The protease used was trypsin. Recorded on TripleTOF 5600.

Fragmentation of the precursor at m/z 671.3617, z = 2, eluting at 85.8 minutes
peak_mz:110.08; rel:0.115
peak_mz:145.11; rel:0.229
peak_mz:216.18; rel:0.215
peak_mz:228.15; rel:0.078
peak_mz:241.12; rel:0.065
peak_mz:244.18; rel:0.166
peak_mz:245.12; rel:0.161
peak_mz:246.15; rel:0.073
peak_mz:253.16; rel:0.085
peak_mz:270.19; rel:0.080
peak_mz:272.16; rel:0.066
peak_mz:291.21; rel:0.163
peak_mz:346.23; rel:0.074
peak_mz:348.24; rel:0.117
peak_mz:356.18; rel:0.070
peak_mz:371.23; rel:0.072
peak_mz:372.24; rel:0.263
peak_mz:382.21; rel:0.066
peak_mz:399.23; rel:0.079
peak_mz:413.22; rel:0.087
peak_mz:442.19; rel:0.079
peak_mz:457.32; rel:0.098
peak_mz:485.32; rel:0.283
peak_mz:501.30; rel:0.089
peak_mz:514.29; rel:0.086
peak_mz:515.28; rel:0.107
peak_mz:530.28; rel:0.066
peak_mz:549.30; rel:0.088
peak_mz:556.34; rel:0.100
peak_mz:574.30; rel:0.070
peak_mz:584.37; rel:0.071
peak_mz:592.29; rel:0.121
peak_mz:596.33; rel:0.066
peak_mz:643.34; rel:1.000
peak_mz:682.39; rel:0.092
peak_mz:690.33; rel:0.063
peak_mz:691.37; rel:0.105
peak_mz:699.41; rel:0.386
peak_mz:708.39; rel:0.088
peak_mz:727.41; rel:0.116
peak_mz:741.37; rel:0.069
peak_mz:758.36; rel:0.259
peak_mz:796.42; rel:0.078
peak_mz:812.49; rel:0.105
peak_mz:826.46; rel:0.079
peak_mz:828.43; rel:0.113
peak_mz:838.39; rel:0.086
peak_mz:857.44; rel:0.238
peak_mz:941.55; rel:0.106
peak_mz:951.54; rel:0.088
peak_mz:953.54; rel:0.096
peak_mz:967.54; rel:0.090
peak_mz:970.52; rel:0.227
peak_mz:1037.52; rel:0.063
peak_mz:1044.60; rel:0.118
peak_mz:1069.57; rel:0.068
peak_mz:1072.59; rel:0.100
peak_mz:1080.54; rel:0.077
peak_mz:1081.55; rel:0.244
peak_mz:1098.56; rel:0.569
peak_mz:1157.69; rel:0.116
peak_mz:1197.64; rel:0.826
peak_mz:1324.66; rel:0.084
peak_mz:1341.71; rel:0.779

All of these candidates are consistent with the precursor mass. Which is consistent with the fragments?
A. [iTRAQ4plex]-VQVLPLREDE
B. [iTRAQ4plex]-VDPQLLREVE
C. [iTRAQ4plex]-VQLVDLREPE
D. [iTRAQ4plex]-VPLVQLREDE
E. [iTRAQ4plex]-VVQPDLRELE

C, that is, [iTRAQ4plex]-VQLVDLREPE.

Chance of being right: 90%
Interpreted peaks: 216.18 a1, 244.18 b1, 270.19 int. LR, 372.24 b2, 457.32 a3, 485.32 b3, 643.34 y5, 682.39 b5-NH3, 699.41 b5, 758.36 y6, 812.49 b6, 857.44 y7, 970.52 y8, 1081.55 y9-NH3, 1098.56 y9